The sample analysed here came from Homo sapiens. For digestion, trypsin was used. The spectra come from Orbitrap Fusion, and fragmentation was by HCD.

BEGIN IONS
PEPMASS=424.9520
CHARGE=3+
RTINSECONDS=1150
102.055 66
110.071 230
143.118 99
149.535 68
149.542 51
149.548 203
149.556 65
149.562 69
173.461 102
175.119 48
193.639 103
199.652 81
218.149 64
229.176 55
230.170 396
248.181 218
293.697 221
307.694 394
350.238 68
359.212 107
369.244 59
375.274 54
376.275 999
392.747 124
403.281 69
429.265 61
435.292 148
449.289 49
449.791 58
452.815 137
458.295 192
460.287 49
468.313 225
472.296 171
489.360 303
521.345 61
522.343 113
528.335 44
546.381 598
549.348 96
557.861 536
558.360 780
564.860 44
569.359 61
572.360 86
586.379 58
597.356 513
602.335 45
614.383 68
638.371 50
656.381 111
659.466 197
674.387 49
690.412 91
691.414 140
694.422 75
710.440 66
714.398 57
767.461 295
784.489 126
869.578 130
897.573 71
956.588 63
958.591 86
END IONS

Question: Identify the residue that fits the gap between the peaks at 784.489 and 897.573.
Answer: Gap: 113.084 | Match: leucine or isoleucine (L/I) | Residue mass: 113.084

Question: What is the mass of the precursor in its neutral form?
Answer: Applying (m/z − 1.00728) × 3 yields 1271.834 Da.

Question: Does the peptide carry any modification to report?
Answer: Yes, this peptide has a TMT 6/10/11-plex tag on the N-terminus and a TMT 6/10/11-plex tag on K7.

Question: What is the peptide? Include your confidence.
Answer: (+229.16)-RVELGIK(+229.16) 99%

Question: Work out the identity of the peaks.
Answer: 102.055: immonium E, 193.639: b1²⁺, 230.170: cleaved tag, 307.694: b3²⁺, 376.275: y1, 392.747: b5²⁺, 449.289: b6²⁺, 468.313: b2-NH3, 489.360: y2, 546.381: y3, 597.356: b3-NH3, 614.383: b3, 659.466: y4, 710.440: b4-NH3, 767.461: b5-NH3, 784.489: b5, 869.578: a6, 897.573: b6

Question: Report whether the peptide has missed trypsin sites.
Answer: Yes, 1; the enzyme did not cut after R1.

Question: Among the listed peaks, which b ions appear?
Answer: b1, b3, b5 and b6.

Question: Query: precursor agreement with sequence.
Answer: The m/z should be 424.9516 in theory, so the error is +0.8 ppm.